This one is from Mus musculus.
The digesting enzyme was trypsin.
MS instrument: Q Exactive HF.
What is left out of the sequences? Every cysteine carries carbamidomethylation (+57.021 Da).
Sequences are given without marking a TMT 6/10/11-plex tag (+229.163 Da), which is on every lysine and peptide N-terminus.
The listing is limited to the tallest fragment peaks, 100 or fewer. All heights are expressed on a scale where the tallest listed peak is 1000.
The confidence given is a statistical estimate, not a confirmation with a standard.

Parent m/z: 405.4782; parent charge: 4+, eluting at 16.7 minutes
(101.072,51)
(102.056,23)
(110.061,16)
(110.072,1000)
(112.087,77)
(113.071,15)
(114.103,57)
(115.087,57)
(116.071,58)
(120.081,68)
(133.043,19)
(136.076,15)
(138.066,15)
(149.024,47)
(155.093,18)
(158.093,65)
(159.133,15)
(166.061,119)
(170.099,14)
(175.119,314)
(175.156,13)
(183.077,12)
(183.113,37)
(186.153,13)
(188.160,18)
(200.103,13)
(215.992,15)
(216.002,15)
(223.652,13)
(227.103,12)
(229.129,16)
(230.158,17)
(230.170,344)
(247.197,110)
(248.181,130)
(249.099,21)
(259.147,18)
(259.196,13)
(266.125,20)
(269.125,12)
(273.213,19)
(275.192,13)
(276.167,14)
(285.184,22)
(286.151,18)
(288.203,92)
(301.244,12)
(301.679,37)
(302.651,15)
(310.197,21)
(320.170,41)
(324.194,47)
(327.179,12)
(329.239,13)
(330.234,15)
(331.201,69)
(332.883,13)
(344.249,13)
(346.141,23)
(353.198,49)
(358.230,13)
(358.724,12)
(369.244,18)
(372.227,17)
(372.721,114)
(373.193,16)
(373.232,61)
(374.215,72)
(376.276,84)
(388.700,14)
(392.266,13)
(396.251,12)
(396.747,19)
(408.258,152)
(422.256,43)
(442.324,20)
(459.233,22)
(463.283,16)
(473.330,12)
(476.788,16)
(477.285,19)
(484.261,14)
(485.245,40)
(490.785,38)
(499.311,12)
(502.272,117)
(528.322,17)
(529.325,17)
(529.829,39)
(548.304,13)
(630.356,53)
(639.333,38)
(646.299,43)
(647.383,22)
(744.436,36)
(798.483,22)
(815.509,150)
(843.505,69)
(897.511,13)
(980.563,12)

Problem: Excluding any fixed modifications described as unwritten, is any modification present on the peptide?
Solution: No.

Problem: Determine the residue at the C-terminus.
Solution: Arginine, i.e. R.

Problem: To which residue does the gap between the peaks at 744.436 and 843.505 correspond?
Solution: The gap amounts to 99.069; the matching residue is valine (V) at residue mass 99.068.

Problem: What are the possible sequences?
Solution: {"RFGGPVHHQAQR": "99%"}

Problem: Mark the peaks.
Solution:
y1	175.12
y3	374.22
y4	502.27
y5	639.33
y5²⁺	320.17
y6²⁺	388.70
b4	647.38
b4²⁺	324.19
b5	744.44
b5²⁺	372.72
b6	843.51
b6²⁺	422.26
b7	980.56
b7²⁺	490.79
y1-NH3	158.09
y2-NH3	286.15
y4-H2O	484.26
y4-NH3	485.25
b4-NH3	630.36
a6	815.51
QA internal	200.10
HQ internal	266.13
imm(Q)	101.07
imm(H)	110.07
imm(R-NH3)	112.09
imm(F)	120.08
tag ion	230.17

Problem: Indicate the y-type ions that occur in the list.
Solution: y1, y3, y4, y5 and y6.

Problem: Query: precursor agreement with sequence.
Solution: The calculated m/z comes out at 405.4774, for an error of +2.1 ppm.

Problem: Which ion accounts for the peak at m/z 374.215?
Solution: The ion at m/z 374.215 is y3, corresponding to the last 3 residues (AQR), charge 1+.